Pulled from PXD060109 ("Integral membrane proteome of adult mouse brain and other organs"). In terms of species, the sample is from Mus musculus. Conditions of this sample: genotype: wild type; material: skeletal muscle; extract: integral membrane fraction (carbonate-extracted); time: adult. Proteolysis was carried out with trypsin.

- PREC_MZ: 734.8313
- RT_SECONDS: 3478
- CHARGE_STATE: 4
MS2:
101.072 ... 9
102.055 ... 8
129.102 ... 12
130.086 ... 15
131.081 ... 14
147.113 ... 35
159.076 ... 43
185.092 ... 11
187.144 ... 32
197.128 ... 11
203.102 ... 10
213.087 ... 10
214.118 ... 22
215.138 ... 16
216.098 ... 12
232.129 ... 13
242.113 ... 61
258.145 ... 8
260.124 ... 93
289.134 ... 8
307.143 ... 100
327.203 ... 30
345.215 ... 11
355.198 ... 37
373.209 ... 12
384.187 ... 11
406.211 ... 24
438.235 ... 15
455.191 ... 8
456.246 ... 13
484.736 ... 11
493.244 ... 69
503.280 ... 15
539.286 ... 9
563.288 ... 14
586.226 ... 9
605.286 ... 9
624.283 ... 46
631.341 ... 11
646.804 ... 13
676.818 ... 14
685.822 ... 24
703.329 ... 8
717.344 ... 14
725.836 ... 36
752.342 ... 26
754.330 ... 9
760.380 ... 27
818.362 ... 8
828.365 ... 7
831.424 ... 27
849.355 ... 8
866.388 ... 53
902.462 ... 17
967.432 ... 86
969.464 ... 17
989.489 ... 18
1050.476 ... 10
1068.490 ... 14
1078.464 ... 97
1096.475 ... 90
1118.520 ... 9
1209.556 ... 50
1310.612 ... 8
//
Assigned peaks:
immonium Q	101.072
a1	102.055
y1-H2O	129.102
y1-NH3	130.086
y1	147.113
a2	203.102
b2-H2O	213.087
y2-H2O	258.145
y5	503.280
y6	631.341
y7	760.380
b7-H2O	818.362
y17-NH3++	828.365
y8	831.424
y9	902.462
y10	989.489
y11	1118.520
First choice: ETPWHGQGQDQGQGPSQESAAEQGAVEK, probability 90%
Modifications: none
Elemental formula: C121H182N38O48
Theoretical neutral mass: 2935.2969 Da
Mass error: -0.3 ppm
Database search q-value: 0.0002
Source protein: Synaptophysin-like protein 2 (Sypl2, O89104)
Precursor neutral mass: 2935.296 Da
Order taken from the database: E1-Q17, G24-E27